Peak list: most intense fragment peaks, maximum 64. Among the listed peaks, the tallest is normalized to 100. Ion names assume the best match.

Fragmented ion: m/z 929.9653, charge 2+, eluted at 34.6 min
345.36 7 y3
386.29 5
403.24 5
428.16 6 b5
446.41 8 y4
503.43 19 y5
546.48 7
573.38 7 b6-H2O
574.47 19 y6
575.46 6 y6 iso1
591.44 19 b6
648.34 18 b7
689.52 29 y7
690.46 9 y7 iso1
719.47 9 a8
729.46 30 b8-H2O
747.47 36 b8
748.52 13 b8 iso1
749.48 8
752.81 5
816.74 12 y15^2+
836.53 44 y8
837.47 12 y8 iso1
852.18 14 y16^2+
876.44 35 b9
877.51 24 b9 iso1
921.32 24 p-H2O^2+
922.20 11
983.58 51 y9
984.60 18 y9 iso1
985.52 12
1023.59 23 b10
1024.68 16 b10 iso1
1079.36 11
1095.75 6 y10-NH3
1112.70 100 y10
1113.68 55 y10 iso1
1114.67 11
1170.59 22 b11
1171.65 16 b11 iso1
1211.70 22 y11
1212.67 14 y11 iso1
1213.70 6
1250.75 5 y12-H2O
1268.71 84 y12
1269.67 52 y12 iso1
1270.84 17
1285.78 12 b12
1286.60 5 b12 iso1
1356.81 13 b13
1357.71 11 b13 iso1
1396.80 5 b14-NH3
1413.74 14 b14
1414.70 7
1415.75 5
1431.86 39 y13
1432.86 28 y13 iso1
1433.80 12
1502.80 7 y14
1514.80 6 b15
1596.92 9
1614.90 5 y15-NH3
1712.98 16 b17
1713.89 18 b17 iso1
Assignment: GVAEAYGVEFFDAGTVVK [0.99]
Elemental formula: C86H127N19O27; Calculated monoisotopic mass: 1857.9149 Da; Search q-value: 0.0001; Residues whose order the peaks leave open: G1-V2

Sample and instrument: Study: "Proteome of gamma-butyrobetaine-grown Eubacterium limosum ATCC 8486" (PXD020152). Origin (species): Eubacterium limosum. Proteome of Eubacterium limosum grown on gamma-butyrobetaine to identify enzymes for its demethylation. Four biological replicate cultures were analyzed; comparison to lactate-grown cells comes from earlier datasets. The digesting enzyme was trypsin. Measured on Orbitrap Fusion. MS2 resolution: low (0.5 m/z tolerance).